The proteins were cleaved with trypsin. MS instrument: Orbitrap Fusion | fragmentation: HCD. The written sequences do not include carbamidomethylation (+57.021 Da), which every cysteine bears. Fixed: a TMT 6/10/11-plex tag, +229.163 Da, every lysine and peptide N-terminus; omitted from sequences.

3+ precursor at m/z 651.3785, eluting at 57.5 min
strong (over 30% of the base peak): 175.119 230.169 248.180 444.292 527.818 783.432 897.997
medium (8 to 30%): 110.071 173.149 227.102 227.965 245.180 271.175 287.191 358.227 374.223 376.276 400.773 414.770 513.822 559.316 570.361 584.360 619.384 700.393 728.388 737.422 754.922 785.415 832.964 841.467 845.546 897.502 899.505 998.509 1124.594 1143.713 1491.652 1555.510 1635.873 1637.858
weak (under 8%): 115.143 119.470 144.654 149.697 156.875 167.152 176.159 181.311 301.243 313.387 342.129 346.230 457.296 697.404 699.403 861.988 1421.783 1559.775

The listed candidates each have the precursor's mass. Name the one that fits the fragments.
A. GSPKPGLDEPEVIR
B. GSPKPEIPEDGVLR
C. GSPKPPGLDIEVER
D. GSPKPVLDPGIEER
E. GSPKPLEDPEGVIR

Option: B; peptide: GSPKPEIPEDGVLR. Counting the matched b and y ions gives 7 for A, 14 for B, 5 for C, 5 for D and 11 for E.

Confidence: 99%
What each peak is: 175.119: y1, 444.292: y4, 559.316: y5, 785.415: y7, 1124.594: y10, 287.191: b1, 374.223: b2, 414.770: b4²⁺, 527.818: b6²⁺, 584.360: b7²⁺, 697.404: b9²⁺, 754.922: b10²⁺, 783.432: b11²⁺, 832.964: b12²⁺, 271.175: y2-NH3, 346.230: a2, 342.129: int(PED), 230.169: intact tag